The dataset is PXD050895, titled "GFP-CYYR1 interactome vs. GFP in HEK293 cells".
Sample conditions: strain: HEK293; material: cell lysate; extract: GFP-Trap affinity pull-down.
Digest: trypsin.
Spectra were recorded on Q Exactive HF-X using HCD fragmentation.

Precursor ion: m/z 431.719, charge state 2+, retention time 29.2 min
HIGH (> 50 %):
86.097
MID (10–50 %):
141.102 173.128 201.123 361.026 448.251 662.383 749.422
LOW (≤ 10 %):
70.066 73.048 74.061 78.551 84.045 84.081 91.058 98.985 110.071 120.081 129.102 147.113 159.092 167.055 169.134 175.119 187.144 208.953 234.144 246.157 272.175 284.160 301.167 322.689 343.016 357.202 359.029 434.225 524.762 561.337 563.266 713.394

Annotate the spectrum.
86.10 (immonium L/I), 129.10 (y1-H2O), 272.18 (a2), 563.27 (y5), 84.08 (immonium K-NH3), 234.14 (y2), 147.11 (y1), 84.05 (immonium E-H2O), 159.09 (immonium W), 434.23 (y4)

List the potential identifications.
#1 LWEAESK - fairly high

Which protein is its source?
Protein Mis18-alpha (MIS18A, Q9NYP9), residues 219 to 225.

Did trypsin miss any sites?
None.

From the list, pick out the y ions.
y1, y2, y4 and y5.

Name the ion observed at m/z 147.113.
m/z 147.113 is identified as y1, representing the last residue (K), charge 1+.